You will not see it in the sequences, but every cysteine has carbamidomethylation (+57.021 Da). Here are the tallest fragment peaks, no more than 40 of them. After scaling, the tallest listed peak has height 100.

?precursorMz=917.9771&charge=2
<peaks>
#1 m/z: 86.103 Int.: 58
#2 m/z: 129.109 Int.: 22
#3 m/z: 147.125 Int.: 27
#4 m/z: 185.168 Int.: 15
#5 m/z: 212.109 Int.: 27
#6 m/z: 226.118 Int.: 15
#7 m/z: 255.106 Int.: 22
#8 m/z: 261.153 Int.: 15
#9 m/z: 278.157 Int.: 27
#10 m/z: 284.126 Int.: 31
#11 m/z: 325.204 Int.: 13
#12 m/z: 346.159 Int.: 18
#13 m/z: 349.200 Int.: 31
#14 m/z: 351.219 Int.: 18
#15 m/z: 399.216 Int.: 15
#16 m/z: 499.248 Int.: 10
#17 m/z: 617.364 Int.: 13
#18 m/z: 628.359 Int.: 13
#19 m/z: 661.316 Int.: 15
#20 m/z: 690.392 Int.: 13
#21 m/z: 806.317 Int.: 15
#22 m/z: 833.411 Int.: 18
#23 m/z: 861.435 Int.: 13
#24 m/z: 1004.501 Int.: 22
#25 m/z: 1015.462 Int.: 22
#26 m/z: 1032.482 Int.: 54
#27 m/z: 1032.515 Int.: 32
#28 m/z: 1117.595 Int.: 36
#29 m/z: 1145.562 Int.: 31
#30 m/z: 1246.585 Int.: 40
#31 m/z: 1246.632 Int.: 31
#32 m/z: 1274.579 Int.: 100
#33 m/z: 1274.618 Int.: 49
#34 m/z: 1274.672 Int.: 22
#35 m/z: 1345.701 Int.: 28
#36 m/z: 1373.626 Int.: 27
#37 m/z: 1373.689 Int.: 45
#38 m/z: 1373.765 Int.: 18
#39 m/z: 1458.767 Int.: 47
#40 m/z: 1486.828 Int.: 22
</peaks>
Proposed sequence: IIDRFESNGLEVIAMK
Probability: 90%
Modified residues: none
Intensity explained: 36%
Backbone bonds with an ion: 7 of 15
Protein's organism: Helicobacter pylori
Measured neutral mass: 1833.940 Da
Residues the ladder does not order: I1-S7, N8-G9, M15-K16
Peak identities:
  278.157 y_2
  349.200 y_3
  690.392 y_6
  861.435 b_7
  1032.515 b_9
  1145.562 b_10
  1274.618 b_11
  1373.689 b_12
  1486.828 b_13
  628.359 b_5-NH3
  1015.462 b_9-NH3
  1117.595 a_10
  1246.632 a_11
  1345.701 a_12

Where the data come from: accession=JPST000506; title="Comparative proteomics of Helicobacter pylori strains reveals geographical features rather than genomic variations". Sample details: organism: Helicobacter pylori. Proteolysis: trypsin.